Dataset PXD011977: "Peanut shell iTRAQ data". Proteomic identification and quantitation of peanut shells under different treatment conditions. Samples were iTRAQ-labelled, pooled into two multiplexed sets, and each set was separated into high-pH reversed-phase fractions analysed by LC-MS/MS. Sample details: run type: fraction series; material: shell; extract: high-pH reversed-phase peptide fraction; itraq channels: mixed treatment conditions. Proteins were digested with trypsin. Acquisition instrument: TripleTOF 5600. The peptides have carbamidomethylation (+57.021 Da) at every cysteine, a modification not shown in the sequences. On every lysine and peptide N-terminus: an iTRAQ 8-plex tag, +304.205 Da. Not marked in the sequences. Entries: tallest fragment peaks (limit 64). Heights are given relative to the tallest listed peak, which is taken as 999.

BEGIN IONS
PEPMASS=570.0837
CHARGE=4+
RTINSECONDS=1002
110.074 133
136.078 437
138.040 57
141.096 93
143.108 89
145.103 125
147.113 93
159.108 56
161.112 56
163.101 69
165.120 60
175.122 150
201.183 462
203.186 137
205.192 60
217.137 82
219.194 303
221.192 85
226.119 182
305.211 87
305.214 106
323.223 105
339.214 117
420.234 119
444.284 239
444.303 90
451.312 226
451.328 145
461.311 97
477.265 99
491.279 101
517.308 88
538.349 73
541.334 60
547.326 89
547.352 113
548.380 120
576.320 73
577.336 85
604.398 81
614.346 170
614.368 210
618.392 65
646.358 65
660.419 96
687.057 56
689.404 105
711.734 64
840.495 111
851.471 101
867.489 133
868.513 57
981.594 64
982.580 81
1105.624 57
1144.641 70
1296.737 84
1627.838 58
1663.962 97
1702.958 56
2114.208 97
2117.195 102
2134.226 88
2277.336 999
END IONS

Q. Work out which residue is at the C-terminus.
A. That is arginine (R).

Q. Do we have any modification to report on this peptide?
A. No modification to report.

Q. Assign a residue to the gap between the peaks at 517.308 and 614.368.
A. Delta = 97.060; match: proline (P) (residue mass 97.053).

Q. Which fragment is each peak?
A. [(136.08, "Y immonium"), (175.12, "y1"), (305.21, "tag ion"), (461.31, "b1"), (517.31, "y4"), (541.33, "b2-NH3"), (614.37, "y5"), (840.50, "a4"), (851.47, "b4-NH3"), (868.51, "b4"), (981.59, "b5"), (1144.64, "b6"), (1296.74, "y8"), (1663.96, "b8"), (1702.96, "y11-NH3"), (2277.34, "prec")]

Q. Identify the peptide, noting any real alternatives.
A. RPFYLYSKPQITR [confident]